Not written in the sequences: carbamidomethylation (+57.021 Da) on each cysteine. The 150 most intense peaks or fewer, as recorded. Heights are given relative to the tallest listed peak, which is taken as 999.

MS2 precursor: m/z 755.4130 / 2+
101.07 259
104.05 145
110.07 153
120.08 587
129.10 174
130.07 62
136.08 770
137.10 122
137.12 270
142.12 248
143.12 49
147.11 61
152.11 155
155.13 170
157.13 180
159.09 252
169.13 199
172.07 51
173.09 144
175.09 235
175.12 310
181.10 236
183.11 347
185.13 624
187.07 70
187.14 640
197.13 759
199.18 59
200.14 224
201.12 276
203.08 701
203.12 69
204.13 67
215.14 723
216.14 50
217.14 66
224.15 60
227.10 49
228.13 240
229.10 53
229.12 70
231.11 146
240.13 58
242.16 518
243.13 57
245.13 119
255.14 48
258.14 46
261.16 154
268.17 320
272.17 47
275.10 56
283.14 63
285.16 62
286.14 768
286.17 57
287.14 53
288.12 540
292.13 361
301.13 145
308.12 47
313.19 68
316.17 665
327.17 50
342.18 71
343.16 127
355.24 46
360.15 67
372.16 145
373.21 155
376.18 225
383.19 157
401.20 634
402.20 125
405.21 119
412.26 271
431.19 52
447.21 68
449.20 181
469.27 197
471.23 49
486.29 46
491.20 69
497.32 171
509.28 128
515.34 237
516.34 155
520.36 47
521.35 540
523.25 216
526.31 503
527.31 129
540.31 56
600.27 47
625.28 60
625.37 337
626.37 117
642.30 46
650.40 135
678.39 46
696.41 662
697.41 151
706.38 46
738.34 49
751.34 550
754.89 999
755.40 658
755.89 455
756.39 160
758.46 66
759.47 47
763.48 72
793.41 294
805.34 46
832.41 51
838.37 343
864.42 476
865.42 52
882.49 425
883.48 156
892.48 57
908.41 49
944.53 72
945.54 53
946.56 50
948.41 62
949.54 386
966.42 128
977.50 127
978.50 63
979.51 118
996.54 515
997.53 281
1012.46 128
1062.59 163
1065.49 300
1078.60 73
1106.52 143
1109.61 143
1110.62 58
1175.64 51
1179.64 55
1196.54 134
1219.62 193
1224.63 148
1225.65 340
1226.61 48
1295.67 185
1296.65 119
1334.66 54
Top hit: LTADINWAVNGISK(+8.01) (99%)
PTMs: a heavy SILAC label on K14; Calculated monoisotopic mass: 1508.8078 Da; Explained intensity: 34%; Backbone bonds with an ion: 12 of 13; From protein: DNA-directed RNA polymerase I subunit RPA2 (POLR1B, Q9H9Y6); Residues: 114-127; Taxon: Homo sapiens; Order taken from the database: L1-T2
Peak assignments: 155.13 y1 | 242.16 y2 | 355.24 y3 | 412.26 y4 | 526.31 y5 | 625.37 y6 | 696.41 y7 | 882.49 y8 | 996.54 y9 | 1109.61 y10 | 1224.63 y11 | 1295.67 y12 | 215.14 b2 | 401.20 b4 | 137.12 y1-H2O | 224.15 y2-H2O | 509.28 y5-NH3 | 678.39 y7-H2O | 979.51 y9-NH3 | 197.13 b2-H2O | 268.17 b3-H2O | 383.19 b4-H2O | 187.14 a2 | 373.21 a4 | 240.13 int. GIS-H2O | 258.14 int. GIS | 285.16 int. AVN | 288.12 int. TAD | 342.18 int. AVNG | 343.16 int. DIN | 372.16 int. NWA | 471.23 int. NWAV | 159.09 imm(W) | 216.14 b2 M+1 | 402.20 b4 M+1 | 626.37 y6 M+1 | 697.41 y7 M+1 | 883.48 y8 M+1 | 997.53 y9 M+1 | 1110.62 y10 M+1

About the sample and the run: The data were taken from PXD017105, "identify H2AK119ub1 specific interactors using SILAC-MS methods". organism=Homo sapiens. Conditions of this sample: strain: HEK293T; material: nuclear extract pull-down; extract: mononucleosome pull-down, in-gel digest; bait: H2AK119ub1 mononucleosome and unmodified H2A mononucleosome mixed. Digest: trypsin. Spectra were acquired by HCD fragmentation; the instrument was Q Exactive.